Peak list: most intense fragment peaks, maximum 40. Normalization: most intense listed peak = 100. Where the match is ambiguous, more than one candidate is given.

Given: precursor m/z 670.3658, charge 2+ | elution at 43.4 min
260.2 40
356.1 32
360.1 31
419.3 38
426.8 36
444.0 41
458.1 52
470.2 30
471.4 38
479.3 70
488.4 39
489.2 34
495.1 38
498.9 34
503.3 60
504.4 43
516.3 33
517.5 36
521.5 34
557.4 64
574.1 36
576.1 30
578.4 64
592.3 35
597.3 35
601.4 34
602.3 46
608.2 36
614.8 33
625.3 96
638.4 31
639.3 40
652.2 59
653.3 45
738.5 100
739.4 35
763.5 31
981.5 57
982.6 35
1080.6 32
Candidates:
#1 (pyro)-QLDYVLHEVLK 0.99
Molecular formula: C63H98N14O18
Share of listed intensity explained: 37%
Bonds covered: 7 of 10
Order not fixed by the main ion series: L2-Y4, L10-K11
Explained peaks: 260.2 (y2), 419.3 (y7^2), 470.2 (y4-18), 488.4 (y4), 503.3 (b4), 602.3 (b5), 614.8 (y10^2), 625.3 (y5), 738.5 (y6), 739.4 (y6+i), 981.5 (b8), 982.6 (b8+i), 1080.6 (b9)

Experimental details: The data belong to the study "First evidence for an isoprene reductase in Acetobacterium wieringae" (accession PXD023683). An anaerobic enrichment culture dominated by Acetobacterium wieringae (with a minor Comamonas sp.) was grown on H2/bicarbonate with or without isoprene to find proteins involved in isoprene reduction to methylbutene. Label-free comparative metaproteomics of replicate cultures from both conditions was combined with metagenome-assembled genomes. The sample: organism: enrichment culture (Acetobacterium wieringae and Comamonas sp.); material: cells; medium: H2/bicarbonate minimal medium; treatment: no isoprene; time: 10 days. The digest was prepared with trypsin. These are HCD spectra acquired on Orbitrap Fusion Lumos. Fragment m/z values are accurate only to about 0.5.